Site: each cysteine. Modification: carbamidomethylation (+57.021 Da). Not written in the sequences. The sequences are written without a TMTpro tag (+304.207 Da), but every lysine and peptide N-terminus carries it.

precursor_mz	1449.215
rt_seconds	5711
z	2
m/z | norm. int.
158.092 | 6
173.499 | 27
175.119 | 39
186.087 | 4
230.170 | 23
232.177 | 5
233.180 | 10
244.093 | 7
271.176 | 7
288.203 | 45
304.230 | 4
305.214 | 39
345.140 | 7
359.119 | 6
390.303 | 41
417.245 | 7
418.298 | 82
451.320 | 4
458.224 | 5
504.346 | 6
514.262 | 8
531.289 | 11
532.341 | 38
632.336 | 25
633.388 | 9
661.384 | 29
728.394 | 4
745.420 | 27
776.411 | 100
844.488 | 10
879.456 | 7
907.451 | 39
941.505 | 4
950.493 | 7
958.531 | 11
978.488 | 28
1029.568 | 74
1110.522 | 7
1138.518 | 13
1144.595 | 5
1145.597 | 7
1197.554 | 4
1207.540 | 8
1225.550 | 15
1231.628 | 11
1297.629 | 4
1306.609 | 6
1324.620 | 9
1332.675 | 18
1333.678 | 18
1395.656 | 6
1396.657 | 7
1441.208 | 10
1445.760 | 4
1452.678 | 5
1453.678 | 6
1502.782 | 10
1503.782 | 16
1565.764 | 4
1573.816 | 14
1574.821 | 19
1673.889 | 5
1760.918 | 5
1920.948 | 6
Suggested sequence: LNEDMACSVAGITSDANVLTNELR, near certain
Mods: only the fixed ones; Intensity explained: 89%; Bonds covered: 23 of 23; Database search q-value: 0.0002; Protein match: Proteasome subunit alpha type-4 (Psma4, P21670); Protein positions: 68-91; Observed mass: 2896.415 Da; Order not shown by the fragments: none
Fragment ions: 776.411 b4, 418.298 b1, 1029.568 y9, 288.203 y2, 390.303 a1, 907.451 b5, 175.119 y1, 305.214 cleaved tag, 532.341 b2, 661.384 b3, 978.488 b6, 745.420 y6, 632.336 y5, 1574.821 y15 13C, 1333.678 y12 13C, 1332.675 y12, 1503.782 y14 13C, 1225.550 b8, 1573.816 y15, 1138.518 b7, 531.289 y4, 958.531 y8, 1231.628 y11, 1502.782 y14, 844.488 y7, 633.388 a3, 1324.620 b9, 1207.540 b8-H2O, 514.262 y4-NH3, 271.176 y2-NH3, 417.245 y3, 244.093 internal NE, 1396.657 b10 13C, 345.140 internal TNE, 1110.522 y21-NH3^2, 879.456 a5, 950.493 a6, 1395.656 b10, 504.346 a2, 1306.609 b9-H2O, 359.119 internal NED, 1453.678 b11 13C, 158.092 y1-NH3, 458.224 internal LTNE, 1452.678 b11, 1144.595 y10, 1565.764 b12, 941.505 y8-NH3, 1197.554 a8, 186.087 internal AN, 728.394 y6-NH3, 1445.760 y13

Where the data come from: Organism of origin: Rattus norvegicus. Conditions of this sample: material: whole brain. For digestion, trypsin was used. The instrument in this experiment was Orbitrap Fusion; ions were fragmented by HCD.